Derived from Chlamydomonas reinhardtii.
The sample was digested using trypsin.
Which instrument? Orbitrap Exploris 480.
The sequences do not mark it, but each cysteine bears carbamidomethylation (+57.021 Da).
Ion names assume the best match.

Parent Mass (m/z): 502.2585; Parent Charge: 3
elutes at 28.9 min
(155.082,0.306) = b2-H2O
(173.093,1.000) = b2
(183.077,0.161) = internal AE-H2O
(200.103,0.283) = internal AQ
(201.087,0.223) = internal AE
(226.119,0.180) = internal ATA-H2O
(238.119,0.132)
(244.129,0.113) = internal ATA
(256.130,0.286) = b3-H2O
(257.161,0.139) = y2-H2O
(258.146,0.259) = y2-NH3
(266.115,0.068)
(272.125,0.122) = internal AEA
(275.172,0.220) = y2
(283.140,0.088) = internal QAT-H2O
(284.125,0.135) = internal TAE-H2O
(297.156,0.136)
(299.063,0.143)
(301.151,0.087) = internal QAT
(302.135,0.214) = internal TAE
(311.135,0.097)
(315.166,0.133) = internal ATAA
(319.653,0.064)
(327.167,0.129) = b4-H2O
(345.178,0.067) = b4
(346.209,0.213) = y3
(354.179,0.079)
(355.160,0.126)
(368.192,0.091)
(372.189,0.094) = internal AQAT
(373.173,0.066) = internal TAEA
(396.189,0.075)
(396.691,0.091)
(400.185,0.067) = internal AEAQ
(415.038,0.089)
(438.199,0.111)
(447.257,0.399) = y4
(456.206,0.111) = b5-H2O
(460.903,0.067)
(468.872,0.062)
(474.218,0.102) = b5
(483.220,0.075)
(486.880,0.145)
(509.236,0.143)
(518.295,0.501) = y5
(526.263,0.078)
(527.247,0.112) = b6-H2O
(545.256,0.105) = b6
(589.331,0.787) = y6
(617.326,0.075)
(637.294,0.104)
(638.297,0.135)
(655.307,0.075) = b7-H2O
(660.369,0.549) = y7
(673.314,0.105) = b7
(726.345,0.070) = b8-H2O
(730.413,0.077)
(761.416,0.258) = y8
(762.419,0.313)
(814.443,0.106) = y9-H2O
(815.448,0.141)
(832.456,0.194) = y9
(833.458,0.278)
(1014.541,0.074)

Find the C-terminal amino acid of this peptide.
Lysine, K.

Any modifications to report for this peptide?
None to report.

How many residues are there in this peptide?
Length: 16 residues.

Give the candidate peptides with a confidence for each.
ATTAEAQATAAATAQK
Estimated probability: 99%

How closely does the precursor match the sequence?
The deviation from the calculated m/z of 502.2582 is +0.5 ppm.

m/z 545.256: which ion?
At m/z 545.256 the ion is b6, which denotes the first 6 residues (ATTAEA), charge 1+.

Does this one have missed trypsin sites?
Missed cleavages: none.